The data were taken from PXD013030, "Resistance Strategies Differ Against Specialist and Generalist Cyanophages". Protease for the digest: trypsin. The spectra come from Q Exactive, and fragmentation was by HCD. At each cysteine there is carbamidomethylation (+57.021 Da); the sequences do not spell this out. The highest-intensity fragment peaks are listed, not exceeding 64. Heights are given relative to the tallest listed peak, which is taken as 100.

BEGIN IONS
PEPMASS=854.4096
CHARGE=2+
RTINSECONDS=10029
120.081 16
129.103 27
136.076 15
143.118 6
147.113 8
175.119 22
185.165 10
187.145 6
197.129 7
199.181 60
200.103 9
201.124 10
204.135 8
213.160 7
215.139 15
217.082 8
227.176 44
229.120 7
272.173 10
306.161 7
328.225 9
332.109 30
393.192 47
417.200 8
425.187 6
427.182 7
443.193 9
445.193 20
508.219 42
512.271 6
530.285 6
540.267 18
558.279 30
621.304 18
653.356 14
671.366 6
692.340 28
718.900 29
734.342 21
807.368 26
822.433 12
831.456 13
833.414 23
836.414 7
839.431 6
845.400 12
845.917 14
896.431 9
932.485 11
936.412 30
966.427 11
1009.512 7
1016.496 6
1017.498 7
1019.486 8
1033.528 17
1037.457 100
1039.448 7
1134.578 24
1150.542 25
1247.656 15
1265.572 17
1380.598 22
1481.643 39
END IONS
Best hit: LLTDDITEDALN[Deamidated]SMR
How sure: 99%
Molecular formula: C70H118N18O29S
Theoretical neutral mass: 1706.8033 Da
Precursor error: +0.8 ppm
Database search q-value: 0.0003
Measured neutral mass: 1706.805 Da
Peaks accounted for: 175.12 y1, 187.15 int(LT-CO), 197.13 int(LT-H2O), 199.18 a2, 201.12 int(DI-CO), 215.14 int(LT), 217.08 int(TD), 227.18 b2, 229.12 int(DI), 306.16 y2, 328.23 b3, 332.11 int(TDD), 393.19 y3, 445.19 int(LTDD), 508.22 y4, 530.29 a5, 540.27 b5-H2O, 558.28 b5, 621.30 y5, 653.36 b6-H2O, 671.37 b6, 692.34 y6, 807.37 y7, 845.40 prec-H2O²⁺, 936.41 y8, 1037.46 y9, 1150.54 y10, 1265.57 y11, 1380.60 y12, 1481.64 y13